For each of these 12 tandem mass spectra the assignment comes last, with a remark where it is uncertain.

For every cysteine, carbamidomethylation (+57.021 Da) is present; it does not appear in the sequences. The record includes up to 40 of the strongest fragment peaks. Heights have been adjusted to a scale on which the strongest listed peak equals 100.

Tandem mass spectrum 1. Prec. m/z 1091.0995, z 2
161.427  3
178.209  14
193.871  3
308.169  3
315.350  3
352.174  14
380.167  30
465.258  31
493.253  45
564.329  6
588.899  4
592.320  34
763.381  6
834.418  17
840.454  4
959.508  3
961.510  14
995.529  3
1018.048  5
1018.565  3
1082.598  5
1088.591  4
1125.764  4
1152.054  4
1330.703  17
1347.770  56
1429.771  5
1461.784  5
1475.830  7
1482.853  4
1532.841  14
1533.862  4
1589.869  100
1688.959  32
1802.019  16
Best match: AGGGHLVGGGAPGVVRPAPAQDIK
Certainty: 0.90
Other contenders: none
Theoretical neutral mass: 2180.1814 Da; Precursor mass error: +1.4 ppm
Peak identities: 308.169 int. GHL | 352.174 a5 | 380.167 b5 | 465.258 a6 | 493.253 b6 | 592.320 b7 | 763.381 b10 | 834.418 b11 | 961.510 b22^2 | 1018.048 b23^2 | 1018.565 y22-NH3^2 | 1082.598 precursor-NH3^2 | 1347.770 y13 | 1475.830 y15 | 1532.841 y16 | 1589.869 y17 | 1688.959 y18 | 1802.019 y19

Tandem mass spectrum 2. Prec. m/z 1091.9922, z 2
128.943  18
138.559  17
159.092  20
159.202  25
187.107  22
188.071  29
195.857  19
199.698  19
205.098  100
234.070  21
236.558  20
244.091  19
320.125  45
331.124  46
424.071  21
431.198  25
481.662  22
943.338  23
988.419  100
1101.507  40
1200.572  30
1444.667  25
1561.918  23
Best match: DNTIEDKGDIVQDFSVSDW
Certainty: 0.90
Other contenders: none
Theoretical neutral mass: 2181.9702 Da; Precursor mass error: -0.2 ppm
Peak identities: 159.092 Imm-W | 187.107 int. SV | 205.098 y1 | 244.091 int. QD | 320.125 y2 | 331.124 b3 | 988.419 b9 | 1101.507 b10 | 1200.572 b11

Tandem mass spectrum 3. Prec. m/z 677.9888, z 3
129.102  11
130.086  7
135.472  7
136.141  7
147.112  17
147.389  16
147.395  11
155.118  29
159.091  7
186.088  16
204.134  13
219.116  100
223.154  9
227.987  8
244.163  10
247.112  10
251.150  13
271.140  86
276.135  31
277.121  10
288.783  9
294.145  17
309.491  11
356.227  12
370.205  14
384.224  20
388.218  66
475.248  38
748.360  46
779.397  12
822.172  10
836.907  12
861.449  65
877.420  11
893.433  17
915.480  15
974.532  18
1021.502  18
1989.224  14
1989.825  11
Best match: M[+15.9949]VNDTETNHLISWSPSGK
Certainty: 0.90
Other contenders: none
Theoretical neutral mass: 2030.9368 Da; Precursor mass error: +3.8 ppm
Peak identities: 129.102 y1-H2O | 130.086 y1-NH3 | 147.112 y1 | 159.091 Imm-W | 204.134 y2 | 219.116 a2 | 223.154 int. HL-CO | 247.112 b2 | 251.150 int. HL | 370.205 y4-H2O | 388.218 y4 | 475.248 y5 | 748.360 y7 | 861.449 y8 | 893.433 y16^2 | 974.532 y9

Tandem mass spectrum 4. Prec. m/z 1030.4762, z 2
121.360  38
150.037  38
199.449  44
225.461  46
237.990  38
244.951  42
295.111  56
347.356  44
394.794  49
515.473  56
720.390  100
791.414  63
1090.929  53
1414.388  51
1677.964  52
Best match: M[+15.9949]FSETAQSQGWAPDFTLK
Certainty: 0.60
Other contenders: none of these, probability 0.40
Peak identities: 295.111 b2 | 720.390 y6 | 791.414 y7

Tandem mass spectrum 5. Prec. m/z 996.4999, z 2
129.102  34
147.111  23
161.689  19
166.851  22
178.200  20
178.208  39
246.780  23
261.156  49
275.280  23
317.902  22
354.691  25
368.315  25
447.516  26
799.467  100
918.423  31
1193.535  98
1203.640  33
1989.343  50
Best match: KTDDESIEFQPTQLVNK
Certainty: 0.90
Other contenders: none
Theoretical neutral mass: 1990.9848 Da; Precursor mass error: +0.2 ppm
Peak identities: 129.102 y1-H2O | 147.111 y1 | 261.156 y2 | 799.467 y7 | 1193.535 b10 | 1203.640 y10

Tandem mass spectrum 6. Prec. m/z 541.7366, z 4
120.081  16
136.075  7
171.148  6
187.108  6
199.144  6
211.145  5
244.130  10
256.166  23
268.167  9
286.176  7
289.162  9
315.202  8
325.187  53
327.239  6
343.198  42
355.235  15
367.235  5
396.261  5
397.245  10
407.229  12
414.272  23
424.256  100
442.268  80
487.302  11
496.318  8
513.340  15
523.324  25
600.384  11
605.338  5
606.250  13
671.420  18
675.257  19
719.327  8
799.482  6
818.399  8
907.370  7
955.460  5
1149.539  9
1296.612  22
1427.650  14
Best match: MEDLTM[+15.9949]MFGHHVISDDNR
Certainty: 0.40
Other contenders: M[+15.9949]EDLTMMFGHHVISDDNR, probability 0.40; MEDLTMM[+15.9949]FGHHVISDDNR, probability 0.10
Peak identities, assuming the first: 120.081 Imm-F | 289.162 y2 | 606.250 y5 | 719.327 y6 | 818.399 y7 | 955.460 y8 | 1149.539 y10 | 1296.612 y11 | 1427.650 y12

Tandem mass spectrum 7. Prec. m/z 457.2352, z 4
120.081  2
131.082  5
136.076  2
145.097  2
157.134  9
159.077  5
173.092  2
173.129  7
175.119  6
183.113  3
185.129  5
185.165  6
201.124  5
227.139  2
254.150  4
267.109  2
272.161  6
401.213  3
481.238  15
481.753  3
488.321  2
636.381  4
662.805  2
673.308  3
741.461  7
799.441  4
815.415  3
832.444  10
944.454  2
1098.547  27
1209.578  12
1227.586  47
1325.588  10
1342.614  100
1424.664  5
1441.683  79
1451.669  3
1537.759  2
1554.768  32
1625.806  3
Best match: LSALVDEHEGAFRPER
Certainty: 0.99
Other contenders: none
Theoretical neutral mass: 1824.9119 Da; Precursor mass error: -0.1 ppm
Peak identities: 120.081 Imm-F | 131.082 int. SA-CO | 157.134 int. AL-CO | 159.077 int. SA | 173.129 a2 | 175.119 y1 | 183.113 b2-H2O | 185.129 int. AL | 201.124 b2 | 254.150 b3-H2O | 267.109 int. EH | 272.161 b3 | 401.213 y3 | 662.805 y11-H2O^2 | 815.415 y7-NH3 | 832.444 y7 | 944.454 y8-NH3 | 1098.547 y9 | 1209.578 y10-H2O | 1227.586 y10 | 1325.588 y11-NH3 | 1342.614 y11 | 1424.664 y12-NH3 | 1441.683 y12 | 1554.768 y13 | 1625.806 y14

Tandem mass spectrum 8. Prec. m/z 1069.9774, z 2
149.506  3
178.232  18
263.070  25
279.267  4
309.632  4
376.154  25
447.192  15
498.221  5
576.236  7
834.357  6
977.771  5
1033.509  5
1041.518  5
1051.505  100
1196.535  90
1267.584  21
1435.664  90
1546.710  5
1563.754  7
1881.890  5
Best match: DM[+15.9949]LAEQPAAPSYGSAAQMER
Certainty: 0.90
Other contenders: none
Theoretical neutral mass: 2137.9409 Da; Precursor mass error: -0.3 ppm
Peak identities: 263.070 b2 | 376.154 b3 | 447.192 b4 | 576.236 b5 | 1196.535 y11 | 1267.584 y12 | 1435.664 y14 | 1546.710 y15-NH3

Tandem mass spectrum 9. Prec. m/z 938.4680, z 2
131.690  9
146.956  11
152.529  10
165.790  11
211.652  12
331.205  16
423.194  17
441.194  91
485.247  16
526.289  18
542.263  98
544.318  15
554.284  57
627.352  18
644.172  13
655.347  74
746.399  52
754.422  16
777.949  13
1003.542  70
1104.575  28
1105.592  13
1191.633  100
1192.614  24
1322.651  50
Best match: [-17.0265]-QITDLMSTGTVAMNVVGR
Certainty: 0.90
Other contenders: none
Theoretical neutral mass: 1874.9230 Da; Precursor mass error: -0.8 ppm
Peak identities: 331.205 y3 | 423.194 b4-H2O | 441.194 b4 | 526.289 a5 | 544.318 y5 | 554.284 b5 | 746.399 y7 | 1003.542 y10 | 1104.575 y11 | 1191.633 y12 | 1322.651 y13

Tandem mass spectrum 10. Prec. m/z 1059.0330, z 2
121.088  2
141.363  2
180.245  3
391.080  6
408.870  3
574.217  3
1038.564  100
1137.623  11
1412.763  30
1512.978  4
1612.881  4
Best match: EEVM[+15.9949]SLFQVPPLLEENAR
Certainty: 0.60
Other contenders: none of these, probability 0.40
Peak identities: 574.217 b5-H2O | 1038.564 y9 | 1137.623 y10 | 1412.763 y12 | 1612.881 y14

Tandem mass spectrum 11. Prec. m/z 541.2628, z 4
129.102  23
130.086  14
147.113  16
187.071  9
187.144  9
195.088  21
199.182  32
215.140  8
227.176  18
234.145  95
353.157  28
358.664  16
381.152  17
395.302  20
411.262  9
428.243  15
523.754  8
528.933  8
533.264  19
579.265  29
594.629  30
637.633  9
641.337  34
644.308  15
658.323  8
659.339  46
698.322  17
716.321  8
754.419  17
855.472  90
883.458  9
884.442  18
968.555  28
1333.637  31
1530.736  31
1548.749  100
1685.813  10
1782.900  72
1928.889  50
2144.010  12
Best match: ADGHPRPEVSWTLHTEDSK
Certainty: 0.90
Other contenders: none
Theoretical neutral mass: 2161.0188 Da; Precursor mass error: +1.5 ppm
Peak identities: 129.102 y1-H2O | 130.086 y1-NH3 | 147.113 y1 | 187.071 b2 | 234.145 y2 | 353.157 a4 | 358.664 y6^2 | 381.152 b4 | 523.754 b10^2 | 579.265 y5 | 594.629 y15^3 | 716.321 y6 | 1333.637 b12 | 1928.889 b17

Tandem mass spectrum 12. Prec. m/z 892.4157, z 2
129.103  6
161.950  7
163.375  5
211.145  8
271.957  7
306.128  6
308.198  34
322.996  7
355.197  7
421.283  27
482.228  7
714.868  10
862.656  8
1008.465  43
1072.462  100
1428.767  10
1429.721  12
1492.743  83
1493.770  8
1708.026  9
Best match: SGM[+15.9949]PPIIPNYDTSM[+15.9949]TK
Certainty: 0.60
Other contenders: none of these, probability 0.40
Peak identities: 129.103 y1-H2O | 211.145 int. PI | 308.198 int. PPI | 421.283 int. PPII | 482.228 y4 | 1008.465 y9-CH4SO | 1072.462 y9 | 1492.743 y13

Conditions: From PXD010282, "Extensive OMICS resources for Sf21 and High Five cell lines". Species in the dataset: Spodoptera frugiperda and Trichoplusia ni. Enzymatic digestion was performed using trypsin. Note that fragments of known charge are reported as if singly charged.